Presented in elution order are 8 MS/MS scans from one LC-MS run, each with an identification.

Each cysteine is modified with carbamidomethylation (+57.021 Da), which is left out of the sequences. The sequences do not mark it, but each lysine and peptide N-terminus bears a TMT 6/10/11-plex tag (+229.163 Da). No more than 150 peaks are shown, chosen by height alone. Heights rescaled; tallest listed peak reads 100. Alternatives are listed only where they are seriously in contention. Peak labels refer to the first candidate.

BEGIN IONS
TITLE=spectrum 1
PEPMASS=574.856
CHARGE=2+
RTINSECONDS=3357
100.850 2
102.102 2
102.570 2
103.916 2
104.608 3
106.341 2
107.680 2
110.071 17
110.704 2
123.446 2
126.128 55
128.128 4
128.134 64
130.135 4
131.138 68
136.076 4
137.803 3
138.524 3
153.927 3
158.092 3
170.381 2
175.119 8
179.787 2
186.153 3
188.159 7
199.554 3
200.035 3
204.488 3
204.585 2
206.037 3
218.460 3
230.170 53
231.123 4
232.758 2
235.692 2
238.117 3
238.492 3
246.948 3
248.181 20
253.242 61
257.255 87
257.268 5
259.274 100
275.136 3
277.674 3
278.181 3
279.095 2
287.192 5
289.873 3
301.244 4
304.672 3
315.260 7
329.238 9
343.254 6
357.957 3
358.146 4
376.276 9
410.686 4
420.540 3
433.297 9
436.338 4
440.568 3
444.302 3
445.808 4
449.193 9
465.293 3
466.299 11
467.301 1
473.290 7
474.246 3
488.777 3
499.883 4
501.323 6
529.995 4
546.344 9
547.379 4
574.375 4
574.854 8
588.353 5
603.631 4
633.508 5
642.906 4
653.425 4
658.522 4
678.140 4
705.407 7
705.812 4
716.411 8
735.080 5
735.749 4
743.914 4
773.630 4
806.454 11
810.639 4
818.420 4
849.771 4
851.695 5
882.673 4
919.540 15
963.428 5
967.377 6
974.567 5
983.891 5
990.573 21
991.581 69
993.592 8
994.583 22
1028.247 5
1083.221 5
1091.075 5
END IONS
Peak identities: [(376.28, "y1 +K"), (433.30, "y2 +G"), (705.41, "y5 +GSQ"), (806.45, "y6 +T"), (343.25, "b1 +L"), (444.30, "b2 +T"), (501.32, "b3 +G"), (588.35, "b4 +S"), (716.41, "b5 +Q"), (315.26, "a1"), (574.85, "precursor^2"), (230.17, "whole tag"), (126.13, "tag reporter"), (128.13, "tag reporter"), (128.13, "tag reporter"), (130.14, "tag reporter"), (131.14, "tag reporter")]
ID: LTGSQGK
Conf.: 90%
Formula: C44[13C]8H91N11[15N]2O15; Order taken from the database: none

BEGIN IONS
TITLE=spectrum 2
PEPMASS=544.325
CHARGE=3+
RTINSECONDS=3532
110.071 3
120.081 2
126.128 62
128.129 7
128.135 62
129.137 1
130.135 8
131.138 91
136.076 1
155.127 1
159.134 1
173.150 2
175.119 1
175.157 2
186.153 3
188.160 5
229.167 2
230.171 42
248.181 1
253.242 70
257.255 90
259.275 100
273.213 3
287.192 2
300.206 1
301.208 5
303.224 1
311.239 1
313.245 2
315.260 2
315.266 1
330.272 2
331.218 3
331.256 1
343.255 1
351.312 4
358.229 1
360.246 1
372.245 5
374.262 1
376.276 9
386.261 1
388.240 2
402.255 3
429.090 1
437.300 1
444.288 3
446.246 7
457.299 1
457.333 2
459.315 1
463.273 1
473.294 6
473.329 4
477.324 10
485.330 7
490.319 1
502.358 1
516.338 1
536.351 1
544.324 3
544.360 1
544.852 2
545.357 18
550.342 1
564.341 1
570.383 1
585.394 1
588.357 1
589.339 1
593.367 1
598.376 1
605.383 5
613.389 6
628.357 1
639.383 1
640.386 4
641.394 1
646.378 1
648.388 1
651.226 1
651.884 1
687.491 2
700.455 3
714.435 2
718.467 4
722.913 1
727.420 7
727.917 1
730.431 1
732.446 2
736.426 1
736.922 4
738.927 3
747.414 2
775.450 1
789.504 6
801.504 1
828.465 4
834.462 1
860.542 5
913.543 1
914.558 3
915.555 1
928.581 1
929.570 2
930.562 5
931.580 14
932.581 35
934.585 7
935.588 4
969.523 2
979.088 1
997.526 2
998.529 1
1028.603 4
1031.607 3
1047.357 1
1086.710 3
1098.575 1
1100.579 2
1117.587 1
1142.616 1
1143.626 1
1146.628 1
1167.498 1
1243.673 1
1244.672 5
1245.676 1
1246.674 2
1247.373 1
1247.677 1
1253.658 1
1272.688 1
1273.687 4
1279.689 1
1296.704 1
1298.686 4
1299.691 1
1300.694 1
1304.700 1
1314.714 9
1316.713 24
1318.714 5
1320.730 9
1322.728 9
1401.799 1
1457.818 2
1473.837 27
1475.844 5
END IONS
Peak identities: [(376.28, "y1 +K"), (477.32, "y2 +T"), (640.39, "y3 +Y"), (727.42, "y4 +S"), (828.47, "y5 +T"), (593.37, "y6^2 +K"), (331.22, "b1 +T"), (446.25, "b2 +D"), (402.26, "b3^2 +K"), (628.36, "b7^2"), (459.32, "y2-H2O"), (303.22, "a1"), (544.32, "precursor^3"), (136.08, "imm(Y)"), (230.17, "whole tag"), (126.13, "tag reporter"), (128.13, "tag reporter"), (128.14, "tag reporter"), (129.14, "tag reporter"), (130.14, "tag reporter"), (131.14, "tag reporter"), (641.39, "y3 isotope")]
ID: TDKTSYTK
Conf.: 90%
Formula: C64[13C]12H126N13[15N]3O22; Order taken from the database: none

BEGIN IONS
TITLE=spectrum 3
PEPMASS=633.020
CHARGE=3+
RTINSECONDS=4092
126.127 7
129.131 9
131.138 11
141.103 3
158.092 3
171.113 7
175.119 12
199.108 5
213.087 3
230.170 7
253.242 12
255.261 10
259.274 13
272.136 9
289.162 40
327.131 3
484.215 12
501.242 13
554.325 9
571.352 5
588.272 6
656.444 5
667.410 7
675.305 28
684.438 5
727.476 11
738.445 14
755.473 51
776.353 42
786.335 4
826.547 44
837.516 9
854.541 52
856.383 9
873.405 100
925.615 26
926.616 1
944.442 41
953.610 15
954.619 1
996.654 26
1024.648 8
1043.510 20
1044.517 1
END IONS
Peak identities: [(175.12, "y1 +R"), (289.16, "y2 +N"), (501.24, "y4 +PD"), (588.27, "y5 +S"), (675.31, "y6 +S"), (776.35, "y7 +T"), (873.41, "y8 +P"), (944.44, "y9 +A"), (1043.51, "y10 +V"), (571.35, "b3 +RAN"), (684.44, "b4 +I"), (755.47, "b5 +A"), (854.54, "b6 +V"), (953.61, "b7 +V"), (1024.65, "b8 +A"), (158.09, "y1-NH3"), (272.14, "y2-NH3"), (484.22, "y4-NH3"), (856.38, "y8-NH3"), (554.33, "b3-NH3"), (667.41, "b4-NH3"), (738.45, "b5-NH3"), (837.52, "b6-NH3"), (656.44, "a4"), (727.48, "a5"), (826.55, "a6"), (925.62, "a7"), (996.65, "a8"), (171.11, "AV internal"), (199.11, "PT internal"), (213.09, "PD internal"), (327.13, "PDN internal"), (230.17, "whole tag"), (126.13, "tag reporter"), (129.13, "tag reporter"), (131.14, "tag reporter"), (926.62, "a7 isotope"), (954.62, "b7 isotope"), (1044.52, "y10 isotope")]
ID: RANIAVVAPTSSPDNR
Conf.: 99%
Formula: C77[13C]4H138N25[15N]O26; Order taken from the database: R1-N3, P13-D14

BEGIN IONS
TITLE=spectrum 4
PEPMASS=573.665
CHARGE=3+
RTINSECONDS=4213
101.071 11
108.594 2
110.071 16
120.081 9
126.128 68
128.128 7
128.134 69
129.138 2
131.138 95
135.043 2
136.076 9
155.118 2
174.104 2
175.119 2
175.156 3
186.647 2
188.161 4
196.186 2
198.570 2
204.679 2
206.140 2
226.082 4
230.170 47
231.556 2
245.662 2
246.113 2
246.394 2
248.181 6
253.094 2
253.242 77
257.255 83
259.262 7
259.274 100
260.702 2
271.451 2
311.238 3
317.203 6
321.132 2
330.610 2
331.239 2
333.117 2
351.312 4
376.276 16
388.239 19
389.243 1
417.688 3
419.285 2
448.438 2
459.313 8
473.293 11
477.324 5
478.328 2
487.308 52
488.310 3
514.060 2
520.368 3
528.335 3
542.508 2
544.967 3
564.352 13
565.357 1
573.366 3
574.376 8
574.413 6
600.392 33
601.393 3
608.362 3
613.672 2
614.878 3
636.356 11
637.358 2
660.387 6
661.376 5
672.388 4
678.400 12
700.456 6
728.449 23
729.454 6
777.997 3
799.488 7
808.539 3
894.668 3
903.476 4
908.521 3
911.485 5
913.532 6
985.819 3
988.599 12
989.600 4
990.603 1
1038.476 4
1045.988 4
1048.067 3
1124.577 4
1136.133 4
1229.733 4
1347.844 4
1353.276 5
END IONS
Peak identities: [(376.28, "y1 +K"), (477.32, "y2 +T"), (564.35, "y3 +S"), (678.40, "y4 +N"), (317.20, "b1 +S"), (388.24, "b2 +A"), (487.31, "b3 +V"), (600.39, "b4 +L"), (728.45, "b5 +Q"), (799.49, "b6 +A"), (913.53, "b7 +N"), (660.39, "y4-H2O"), (661.38, "y4-NH3"), (903.48, "y6-NH3"), (459.31, "a3"), (700.46, "a5"), (101.07, "imm(Q)"), (230.17, "whole tag"), (126.13, "tag reporter"), (128.13, "tag reporter"), (128.13, "tag reporter"), (129.14, "tag reporter"), (131.14, "tag reporter"), (389.24, "b2 isotope"), (478.33, "y2 isotope"), (488.31, "b3 isotope"), (565.36, "y3 isotope"), (601.39, "b4 isotope"), (729.45, "b5 isotope")]
ID: SAVLQANQNSTK
Conf.: 99%
Formula: C67[13C]8H129N19[15N]2O24; Order taken from the database: none

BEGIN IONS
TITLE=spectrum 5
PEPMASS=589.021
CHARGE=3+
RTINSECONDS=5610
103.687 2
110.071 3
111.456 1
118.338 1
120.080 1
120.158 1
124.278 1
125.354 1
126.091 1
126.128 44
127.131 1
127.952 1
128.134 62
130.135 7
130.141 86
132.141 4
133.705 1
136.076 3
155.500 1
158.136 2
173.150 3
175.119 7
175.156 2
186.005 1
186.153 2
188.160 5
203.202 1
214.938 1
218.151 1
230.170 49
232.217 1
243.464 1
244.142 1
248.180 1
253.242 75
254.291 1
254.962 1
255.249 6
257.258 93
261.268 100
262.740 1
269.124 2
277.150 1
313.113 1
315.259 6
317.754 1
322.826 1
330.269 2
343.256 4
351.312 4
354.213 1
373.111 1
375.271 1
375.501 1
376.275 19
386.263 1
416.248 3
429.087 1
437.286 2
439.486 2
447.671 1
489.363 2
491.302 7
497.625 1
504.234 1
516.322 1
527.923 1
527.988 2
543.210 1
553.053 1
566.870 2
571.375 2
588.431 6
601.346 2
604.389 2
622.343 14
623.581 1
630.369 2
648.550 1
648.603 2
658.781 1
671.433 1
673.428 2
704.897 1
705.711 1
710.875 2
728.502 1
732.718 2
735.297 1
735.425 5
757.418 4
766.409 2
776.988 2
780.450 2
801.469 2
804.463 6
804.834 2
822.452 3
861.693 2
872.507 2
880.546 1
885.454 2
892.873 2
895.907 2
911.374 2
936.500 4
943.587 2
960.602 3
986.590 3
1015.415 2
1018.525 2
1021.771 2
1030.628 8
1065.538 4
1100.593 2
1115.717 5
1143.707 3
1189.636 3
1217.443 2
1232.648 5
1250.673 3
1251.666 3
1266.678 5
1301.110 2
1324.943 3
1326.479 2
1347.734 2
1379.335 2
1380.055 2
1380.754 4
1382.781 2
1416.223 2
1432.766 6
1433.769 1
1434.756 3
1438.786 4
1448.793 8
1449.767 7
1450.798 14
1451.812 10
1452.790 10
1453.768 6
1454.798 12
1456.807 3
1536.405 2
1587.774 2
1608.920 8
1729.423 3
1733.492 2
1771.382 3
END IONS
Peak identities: [(376.28, "y1 +K"), (491.30, "y2 +D"), (622.34, "y3 +M"), (735.43, "y4 +I"), (822.45, "y5 +S"), (936.50, "y6 +N"), (1065.54, "y7 +E"), (343.26, "b1 +I"), (943.59, "b4 +KEN"), (1030.63, "b5 +S"), (1143.71, "b6 +I"), (315.26, "a1"), (1115.72, "a6"), (230.17, "whole tag"), (126.13, "tag reporter"), (127.13, "tag reporter"), (128.13, "tag reporter"), (130.14, "tag reporter"), (130.14, "tag reporter")]
ID: IKENSIMDK
Conf.: 90%
Formula: C69[13C]12H140N15[15N]3O22S; Order taken from the database: none

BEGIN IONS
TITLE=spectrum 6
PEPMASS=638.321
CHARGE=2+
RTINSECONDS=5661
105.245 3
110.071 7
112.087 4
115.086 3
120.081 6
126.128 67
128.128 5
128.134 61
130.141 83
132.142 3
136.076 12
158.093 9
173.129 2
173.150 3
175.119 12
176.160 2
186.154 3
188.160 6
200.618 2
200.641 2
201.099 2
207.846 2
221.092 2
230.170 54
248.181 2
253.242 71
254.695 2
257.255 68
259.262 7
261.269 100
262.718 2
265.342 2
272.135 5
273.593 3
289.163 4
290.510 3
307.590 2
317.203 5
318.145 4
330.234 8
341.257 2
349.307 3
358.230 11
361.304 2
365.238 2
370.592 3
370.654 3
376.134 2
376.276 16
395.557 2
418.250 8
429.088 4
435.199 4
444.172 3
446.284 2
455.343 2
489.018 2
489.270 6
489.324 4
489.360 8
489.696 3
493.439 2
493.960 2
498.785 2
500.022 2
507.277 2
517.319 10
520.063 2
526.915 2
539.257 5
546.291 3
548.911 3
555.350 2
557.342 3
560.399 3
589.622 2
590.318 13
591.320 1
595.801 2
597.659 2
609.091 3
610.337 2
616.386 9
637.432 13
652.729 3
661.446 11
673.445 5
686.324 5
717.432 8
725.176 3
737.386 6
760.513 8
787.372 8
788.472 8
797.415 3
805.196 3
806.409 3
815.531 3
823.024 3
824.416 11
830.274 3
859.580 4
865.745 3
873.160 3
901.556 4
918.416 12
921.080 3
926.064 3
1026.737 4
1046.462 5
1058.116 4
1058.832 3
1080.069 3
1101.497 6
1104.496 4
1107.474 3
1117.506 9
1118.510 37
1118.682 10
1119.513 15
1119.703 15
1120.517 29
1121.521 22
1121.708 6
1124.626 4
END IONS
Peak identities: [(175.12, "y1 +R"), (289.16, "y3 +GG"), (539.26, "y5 +SY"), (686.32, "y6 +F"), (787.37, "y7 +T"), (918.42, "y8 +M"), (358.23, "b1 +Q"), (489.27, "b2 +M"), (590.32, "b3 +T"), (737.39, "b4 +F"), (824.42, "b5 +S"), (158.09, "y1-NH3"), (272.14, "y3-NH3"), (435.20, "y4-NH3"), (806.41, "b5-H2O"), (330.23, "a1"), (112.09, "imm(R-NH3)"), (120.08, "imm(F)"), (136.08, "imm(Y)"), (230.17, "whole tag"), (126.13, "tag reporter"), (128.13, "tag reporter"), (128.13, "tag reporter"), (130.14, "tag reporter"), (591.32, "b3 isotope")]
ID: QMTFSYGGR
Conf.: 99%
Formula: C53[13C]4H87N14[15N]O16S; Order taken from the database: none
Probably mixed in: STVVTAIK, 2+, precursor 638.92. Ions: y1 376.28, b2 418.25, y2 489.36, b3 517.32, y3 560.40, b4 616.39, y4 661.45, b5 717.43, y5 760.51, b6 788.47, y6 859.58, b7 901.56

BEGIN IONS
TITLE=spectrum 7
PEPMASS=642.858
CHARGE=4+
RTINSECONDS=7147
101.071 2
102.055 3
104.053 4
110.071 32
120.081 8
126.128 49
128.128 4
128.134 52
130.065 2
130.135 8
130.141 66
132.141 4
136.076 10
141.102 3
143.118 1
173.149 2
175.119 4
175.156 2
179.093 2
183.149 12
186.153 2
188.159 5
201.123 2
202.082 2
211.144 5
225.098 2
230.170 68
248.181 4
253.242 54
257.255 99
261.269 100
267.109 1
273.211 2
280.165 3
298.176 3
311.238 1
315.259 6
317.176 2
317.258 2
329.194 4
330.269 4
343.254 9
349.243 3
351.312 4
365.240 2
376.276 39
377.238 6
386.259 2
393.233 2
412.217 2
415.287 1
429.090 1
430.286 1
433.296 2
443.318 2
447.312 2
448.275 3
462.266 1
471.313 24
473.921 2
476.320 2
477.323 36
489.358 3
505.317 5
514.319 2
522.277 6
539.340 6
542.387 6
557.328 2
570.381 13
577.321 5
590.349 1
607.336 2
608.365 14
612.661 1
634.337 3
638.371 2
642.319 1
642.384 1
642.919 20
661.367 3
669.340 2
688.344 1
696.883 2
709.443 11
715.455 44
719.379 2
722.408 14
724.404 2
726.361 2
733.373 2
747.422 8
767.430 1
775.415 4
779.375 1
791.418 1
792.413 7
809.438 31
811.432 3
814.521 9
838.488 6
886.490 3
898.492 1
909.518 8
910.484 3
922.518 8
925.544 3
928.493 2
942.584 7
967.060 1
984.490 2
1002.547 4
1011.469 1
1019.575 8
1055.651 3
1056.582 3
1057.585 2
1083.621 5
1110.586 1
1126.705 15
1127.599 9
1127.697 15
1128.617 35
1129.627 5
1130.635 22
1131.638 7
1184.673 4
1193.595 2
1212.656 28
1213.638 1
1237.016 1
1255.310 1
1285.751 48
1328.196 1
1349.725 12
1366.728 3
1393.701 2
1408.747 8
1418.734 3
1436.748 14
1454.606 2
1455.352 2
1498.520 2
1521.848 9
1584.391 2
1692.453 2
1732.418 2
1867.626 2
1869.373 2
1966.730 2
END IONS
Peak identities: [(376.28, "y1 +K"), (477.32, "y2 +T"), (608.37, "y3 +M"), (722.41, "y4 +N"), (809.44, "y5 +S"), (922.52, "y6 +L"), (1019.58, "y7 +P"), (393.23, "b1 +Y"), (522.28, "b2 +E"), (669.34, "b3 +F"), (726.36, "b4 +G"), (1083.62, "b5 +K"), (1212.66, "b6 +E"), (1349.73, "b7 +H"), (1436.75, "b8 +S"), (775.42, "b9^2 +L"), (590.35, "y3-H2O"), (791.42, "y5-H2O"), (792.41, "y5-NH3"), (1002.55, "y7-NH3"), (1418.73, "b8-H2O"), (365.24, "a1"), (1184.67, "a6"), (280.17, "SLP-H2O internal"), (298.18, "SLP internal"), (412.22, "PLSN internal"), (102.06, "imm(E)"), (104.05, "imm(M)"), (110.07, "imm(H)"), (120.08, "imm(F)"), (136.08, "imm(Y)"), (230.17, "whole tag"), (126.13, "tag reporter"), (128.13, "tag reporter"), (128.13, "tag reporter"), (130.14, "tag reporter"), (130.14, "tag reporter")]
ID: YEFGKEHSLPLSNMTK
Conf.: 99%
Formula: C108[13C]12H189N24[15N]3O32S; Order taken from the database: none

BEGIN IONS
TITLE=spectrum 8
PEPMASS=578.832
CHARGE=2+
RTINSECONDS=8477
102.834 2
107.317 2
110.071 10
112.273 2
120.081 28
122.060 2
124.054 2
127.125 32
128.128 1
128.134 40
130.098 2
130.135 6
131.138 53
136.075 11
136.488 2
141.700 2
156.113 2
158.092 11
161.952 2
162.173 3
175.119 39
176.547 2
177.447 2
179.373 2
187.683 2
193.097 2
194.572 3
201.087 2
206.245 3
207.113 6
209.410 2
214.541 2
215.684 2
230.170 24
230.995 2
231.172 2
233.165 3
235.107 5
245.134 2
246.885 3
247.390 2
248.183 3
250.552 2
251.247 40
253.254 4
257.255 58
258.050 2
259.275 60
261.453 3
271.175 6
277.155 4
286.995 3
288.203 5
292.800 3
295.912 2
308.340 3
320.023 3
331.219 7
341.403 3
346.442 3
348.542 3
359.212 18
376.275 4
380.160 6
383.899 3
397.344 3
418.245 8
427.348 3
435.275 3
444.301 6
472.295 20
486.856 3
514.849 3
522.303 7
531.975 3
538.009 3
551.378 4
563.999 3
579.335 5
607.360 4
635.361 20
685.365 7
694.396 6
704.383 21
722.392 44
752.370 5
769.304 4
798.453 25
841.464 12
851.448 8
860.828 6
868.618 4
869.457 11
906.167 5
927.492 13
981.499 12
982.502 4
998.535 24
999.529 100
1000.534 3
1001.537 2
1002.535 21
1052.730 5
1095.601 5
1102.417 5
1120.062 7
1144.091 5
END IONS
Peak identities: [(175.12, "y1 +R"), (288.20, "y2 +L"), (435.28, "y3 +F"), (522.30, "y4 +S"), (685.37, "y5 +Y"), (798.45, "y6 +L"), (359.21, "b1 +E"), (472.30, "b2 +L"), (635.36, "b3 +Y"), (722.39, "b4 +S"), (869.46, "b5 +F"), (158.09, "y1-NH3"), (271.18, "y2-NH3"), (418.25, "y3-NH3"), (704.38, "b4-H2O"), (851.45, "b5-H2O"), (331.22, "a1"), (444.30, "a2"), (607.36, "a3"), (694.40, "a4"), (841.46, "a5"), (120.08, "imm(F)"), (136.08, "imm(Y)"), (230.17, "whole tag"), (127.13, "tag reporter"), (128.13, "tag reporter"), (128.13, "tag reporter"), (130.14, "tag reporter"), (131.14, "tag reporter"), (231.17, "whole tag isotope")]
ID: ELYSFLR
Conf.: 99%
Formula: C52[13C]4H86N11[15N]O14; Order taken from the database: none

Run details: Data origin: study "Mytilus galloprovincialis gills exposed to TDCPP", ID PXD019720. Sample source (organism): Mytilus galloprovincialis. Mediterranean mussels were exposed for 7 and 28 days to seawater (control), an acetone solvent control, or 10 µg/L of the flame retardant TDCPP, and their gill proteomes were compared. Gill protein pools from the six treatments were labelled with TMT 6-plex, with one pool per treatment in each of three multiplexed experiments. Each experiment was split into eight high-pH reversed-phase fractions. Sample conditions: run type: fraction series; material: gills; mixed conditions: control, solvent control (acetone) and TDCPP 10 µg/L at 7 and 28 days; extract: high pH reversed-phase peptide fraction; fraction: fraction 6. Protein cleavage by trypsin. Measured on LTQ Orbitrap Elite.